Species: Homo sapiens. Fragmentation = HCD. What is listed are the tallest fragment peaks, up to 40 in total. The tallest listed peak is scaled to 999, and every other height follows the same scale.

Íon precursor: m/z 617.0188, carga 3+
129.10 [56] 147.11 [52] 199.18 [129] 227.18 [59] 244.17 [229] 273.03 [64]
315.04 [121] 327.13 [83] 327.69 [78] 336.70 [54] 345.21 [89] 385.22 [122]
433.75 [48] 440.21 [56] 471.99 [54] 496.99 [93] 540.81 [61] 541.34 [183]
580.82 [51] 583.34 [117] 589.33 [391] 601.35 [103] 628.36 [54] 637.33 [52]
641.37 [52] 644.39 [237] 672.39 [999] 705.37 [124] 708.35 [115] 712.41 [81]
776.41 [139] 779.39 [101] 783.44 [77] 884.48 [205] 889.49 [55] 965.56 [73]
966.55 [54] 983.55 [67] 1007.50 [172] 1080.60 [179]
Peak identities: y1 = 147.11 | y2 = 244.17 | y3 = 345.21 | y5 = 541.34 | y7 = 783.44 | y8 = 884.48 | y9 = 983.55 | y10 = 1080.60 | y10²⁺ = 540.81 | y11²⁺ = 589.33 | b5 = 601.35 | b6 = 672.39 | b6²⁺ = 336.70 | b7²⁺ = 385.22 | b8²⁺ = 433.75 | b9 = 965.56 | y1-H2O = 129.10 | y11-NH3²⁺ = 580.82 | b5-H2O = 583.34 | b6-H2O²⁺ = 327.69 | a6 = 644.39 | int(PPVTNQ) = 637.33
Proposed peptide: RMVITAPPVTNQPVTPK
Confidence: 99%
Mods: none
Calculated monoisotopic mass: 1848.0291 Da
Precursor error: +2.9 ppm
Matched intensity: 69%
Source protein: Transcription initiation factor TFIID subunit 8 (TAF8, Q7Z7C8)
Organism: Homo sapiens
Order taken from the database: R1-T5, N11-Q12, P13-V14